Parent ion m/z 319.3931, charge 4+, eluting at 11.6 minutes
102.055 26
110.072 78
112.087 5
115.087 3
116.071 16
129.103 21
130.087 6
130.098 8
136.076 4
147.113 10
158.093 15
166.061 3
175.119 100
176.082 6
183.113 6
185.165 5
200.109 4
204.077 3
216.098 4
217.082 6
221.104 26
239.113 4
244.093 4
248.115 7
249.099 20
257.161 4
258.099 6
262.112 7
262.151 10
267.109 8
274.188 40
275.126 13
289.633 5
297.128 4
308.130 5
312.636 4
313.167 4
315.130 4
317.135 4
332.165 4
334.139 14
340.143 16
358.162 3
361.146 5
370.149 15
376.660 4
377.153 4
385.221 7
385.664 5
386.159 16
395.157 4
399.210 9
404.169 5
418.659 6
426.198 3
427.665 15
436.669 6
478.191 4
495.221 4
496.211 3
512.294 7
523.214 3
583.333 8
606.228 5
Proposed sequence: EHHHTDDEVR
Match confidence: secure
Mods: none
Elemental formula: C51H75N19O20
Monoisotopic mass: 1273.5436 Da
Mass error: -0.2 ppm
Bonds covered: 5 of 9
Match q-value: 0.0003
Protein's organism: Bacillus amyloliquefaciens
Precursor neutral mass: 1273.543 Da
Order taken from the database: E1-H2, H4-D7
What each peak is: 102.055: a1; 110.072: Imm-H; 112.087: Imm-R-NH3; 158.093: y1-NH3; 175.119: y1; 217.082: int(TD); 239.113: a2; 249.099: b2-H2O; 257.161: y2-NH3; 262.112: b4-H2O++; 267.109: b2; 274.188: y2; 275.126: int(HH); 312.636: b5-H2O++; 370.149: b6-H2O++; 385.221: y3-H2O; 386.159: b3-H2O; 404.169: b3; 427.665: b7-H2O++; 436.669: b7++; 496.211: y8-NH3++; 523.214: b4-H2O

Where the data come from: Material from Bacillus amyloliquefaciens was analysed. Conditions of this sample: strain: Ba168 (CGMCC 6462); material: culture supernatant proteins; medium: inorganic nitrogen medium (glucose, ammonium sulfate); time: 72 h; extract: ammonium sulfate precipitate, tryptic digest. Proteolysis: trypsin. The instrument used was Q Exactive.